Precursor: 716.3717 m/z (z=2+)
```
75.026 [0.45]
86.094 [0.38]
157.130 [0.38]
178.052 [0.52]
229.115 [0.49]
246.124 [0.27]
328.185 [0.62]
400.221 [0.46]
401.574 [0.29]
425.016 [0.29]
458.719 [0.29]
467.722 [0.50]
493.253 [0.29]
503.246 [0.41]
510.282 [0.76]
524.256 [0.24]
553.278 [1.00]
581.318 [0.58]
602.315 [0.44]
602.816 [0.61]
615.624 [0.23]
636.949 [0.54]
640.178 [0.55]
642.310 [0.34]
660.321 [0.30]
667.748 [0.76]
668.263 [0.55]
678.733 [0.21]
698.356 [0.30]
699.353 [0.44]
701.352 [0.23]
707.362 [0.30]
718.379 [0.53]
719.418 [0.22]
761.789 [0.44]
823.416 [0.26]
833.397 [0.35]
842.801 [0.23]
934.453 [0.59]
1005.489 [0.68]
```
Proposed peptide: IDVVATDHAPHTR (confidence 0.99)
PTMs: none; Formula: C61H98N20O20; Mass error: +1.6 ppm; Matched intensity: 46%; Bonds covered: 8 of 12; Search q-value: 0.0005; Protein: Dihydroorotase (pyrC, I3R5S7); Position in protein: 292-304; Observed mass: 1430.729 Da; Order taken from the database: I1-D2, P10-R13
Peak identities:
86.094  Imm-L/I
229.115  b2
328.185  b3
458.719  y8-H2O²⁺
467.722  y8²⁺
493.253  y4-NH3
503.246  y9²⁺
510.282  y4
581.318  y5
602.315  y11²⁺
602.816  y11²⁺ isotope
701.352  y6-NH3
707.362  precursor-H2O²⁺
718.379  y6
833.397  y7
934.453  y8
1005.489  y9

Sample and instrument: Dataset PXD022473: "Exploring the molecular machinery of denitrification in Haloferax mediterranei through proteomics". Taxon: Haloferax mediterranei ATCC 33500. The sample: strain: R-4 (ATCC 33500); material: membrane fraction (detergent micelles); genotype: wild type; treatment: anaerobic with 50 mM nitrate (denitrifying); time: 6 days anaerobic incubation; medium: 20% salt water with 0.5% yeast extract; extract: Triton X-100 solubilised membrane proteins; method: reversed-phase peptide LC, positive ESI QTOF, Auto MS/MS. Enzyme used for proteolysis: trypsin. For these spectra the fragmentation method was CID.